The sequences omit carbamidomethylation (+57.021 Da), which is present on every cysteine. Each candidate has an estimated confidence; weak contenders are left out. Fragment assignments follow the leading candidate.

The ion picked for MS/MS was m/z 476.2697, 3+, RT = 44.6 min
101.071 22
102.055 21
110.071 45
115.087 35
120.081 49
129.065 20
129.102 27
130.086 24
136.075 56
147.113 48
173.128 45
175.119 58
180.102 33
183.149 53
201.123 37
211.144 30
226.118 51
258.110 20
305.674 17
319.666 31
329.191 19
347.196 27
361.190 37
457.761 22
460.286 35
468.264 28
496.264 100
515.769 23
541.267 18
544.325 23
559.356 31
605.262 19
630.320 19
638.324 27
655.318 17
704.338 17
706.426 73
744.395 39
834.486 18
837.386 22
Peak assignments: 175.119 = y1; 460.286 = y4; 559.356 = y5; 706.426 = y6; 834.486 = y7; 496.264 = b4; 361.190 = b6^2; 329.191 = y3-H2O; 457.761 = y8-NH3^2; 704.338 = b6-NH3; 101.071 = Q immonium; 110.071 = H immonium; 120.081 = F immonium
Plausible peptides:
1) RTTHPQFVIATR | almost certain
Mods: none
Chemical formula: C63H103N21O17
Calculated mass: 1425.7841 Da
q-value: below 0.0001
Order taken from the database: R1-H4, I9-T11

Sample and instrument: The sample is from Mus musculus. Proteins were subjected to digestion with trypsin. Mass spectrometer: Q Exactive. Fragmentation method: HCD.